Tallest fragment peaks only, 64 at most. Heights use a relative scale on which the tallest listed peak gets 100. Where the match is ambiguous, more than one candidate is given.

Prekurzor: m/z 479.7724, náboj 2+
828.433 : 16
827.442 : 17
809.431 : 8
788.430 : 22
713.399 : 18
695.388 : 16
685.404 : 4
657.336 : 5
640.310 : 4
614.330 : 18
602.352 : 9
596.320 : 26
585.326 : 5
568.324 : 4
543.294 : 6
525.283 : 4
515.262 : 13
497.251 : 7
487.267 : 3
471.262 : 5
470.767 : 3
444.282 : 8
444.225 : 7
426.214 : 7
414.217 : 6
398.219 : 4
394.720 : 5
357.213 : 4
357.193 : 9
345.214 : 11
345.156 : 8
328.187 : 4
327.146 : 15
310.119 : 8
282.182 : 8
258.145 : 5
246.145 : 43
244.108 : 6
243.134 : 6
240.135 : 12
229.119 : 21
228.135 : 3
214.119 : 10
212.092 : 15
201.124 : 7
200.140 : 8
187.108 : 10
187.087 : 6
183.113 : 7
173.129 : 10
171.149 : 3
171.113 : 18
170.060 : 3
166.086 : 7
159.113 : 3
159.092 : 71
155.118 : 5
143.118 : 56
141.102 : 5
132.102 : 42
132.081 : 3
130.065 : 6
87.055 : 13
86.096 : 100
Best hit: GLWGTVVNI, 99%
Mods: none; Molecular formula: C45H71N11O12; Monoisotopic mass: 957.5284 Da; Backbone bonds with an ion: 7 of 8; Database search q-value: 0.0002; Organism: Homo sapiens
Peak annotations: {"86.096": "immonium L/I", "87.055": "immonium N", "132.102": "y1", "143.118": "a2", "159.092": "immonium W", "171.113": "b2", "173.129": "int(TV-28)", "183.113": "int(TV-18)", "201.124": "int(TV)", "214.119": "int(VN)", "228.135": "y2-18", "229.119": "y2-17", "240.135": "int(GTV-18)", "244.108": "int(WG)", "246.145": "y2", "258.145": "int(GTV)", "327.146": "int(WGT-18)", "328.187": "y3-17", "345.156": "int(WGT)", "345.214": "y3", "357.193": "b3", "357.213": "int(GTVV)", "414.217": "b4", "444.225": "int(WGTV)", "444.282": "y4", "470.767": "precursor-18^2", "471.262": "precursor-17^2", "487.267": "a5", "497.251": "b5-18", "515.262": "b5", "585.326": "y6-17", "596.320": "b6-18", "602.352": "y6", "614.330": "b6", "685.404": "a7", "695.388": "b7-18", "713.399": "b7", "788.430": "y7", "809.431": "b8-18", "827.442": "b8"}

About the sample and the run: Sample: Homo sapiens. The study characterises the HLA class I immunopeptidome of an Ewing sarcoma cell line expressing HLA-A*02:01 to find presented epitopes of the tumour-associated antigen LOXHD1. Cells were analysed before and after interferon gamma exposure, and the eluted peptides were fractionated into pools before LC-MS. The peptides were measured without protease digestion. Instrument used: Orbitrap Fusion. Fragmentation used: HCD.